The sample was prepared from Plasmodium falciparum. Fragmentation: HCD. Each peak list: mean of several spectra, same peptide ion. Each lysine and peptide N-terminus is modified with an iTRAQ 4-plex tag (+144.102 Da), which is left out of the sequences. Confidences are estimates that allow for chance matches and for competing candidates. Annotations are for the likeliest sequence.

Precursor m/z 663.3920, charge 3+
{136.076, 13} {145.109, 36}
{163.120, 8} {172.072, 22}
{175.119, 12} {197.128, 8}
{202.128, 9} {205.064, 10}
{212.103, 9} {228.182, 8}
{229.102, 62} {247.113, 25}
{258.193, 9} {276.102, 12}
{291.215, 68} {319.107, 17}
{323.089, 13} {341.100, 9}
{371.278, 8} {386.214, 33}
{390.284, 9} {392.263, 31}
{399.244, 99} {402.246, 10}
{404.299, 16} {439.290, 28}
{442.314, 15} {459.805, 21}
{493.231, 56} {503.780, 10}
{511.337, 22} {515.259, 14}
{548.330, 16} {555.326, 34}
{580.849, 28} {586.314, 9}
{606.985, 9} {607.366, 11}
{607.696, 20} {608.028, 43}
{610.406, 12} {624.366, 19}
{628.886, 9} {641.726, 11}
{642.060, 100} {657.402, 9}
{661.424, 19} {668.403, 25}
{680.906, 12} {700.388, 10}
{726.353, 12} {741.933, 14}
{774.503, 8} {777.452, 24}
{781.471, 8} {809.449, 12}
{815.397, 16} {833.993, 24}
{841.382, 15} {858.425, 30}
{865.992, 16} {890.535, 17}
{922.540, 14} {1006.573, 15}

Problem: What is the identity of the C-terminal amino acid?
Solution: Lysine [K].

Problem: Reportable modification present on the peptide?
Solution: Yes. Mods: oxidation on M10.

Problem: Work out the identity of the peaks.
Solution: 136.076 is imm(Y), 145.109 is whole tag, 258.193 is b_1+, 291.215 is y_1+, 371.278 is b_2+, 392.263 is y_2+, 442.314 is b_3+, 459.805 is b_6++, 548.330 is internal AFGK, 555.326 is y_3+, 642.060 is parent-CH4SO+++, 777.452 is y_12-CH4SO++, 809.449 is y_12++, 833.993 is y_13-CH4SO++, 865.992 is y_13++, 1006.573 is y_8-CH4SO+

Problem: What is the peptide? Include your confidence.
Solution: IIAFGKPSAM[Oxidation]IYTK, 0.99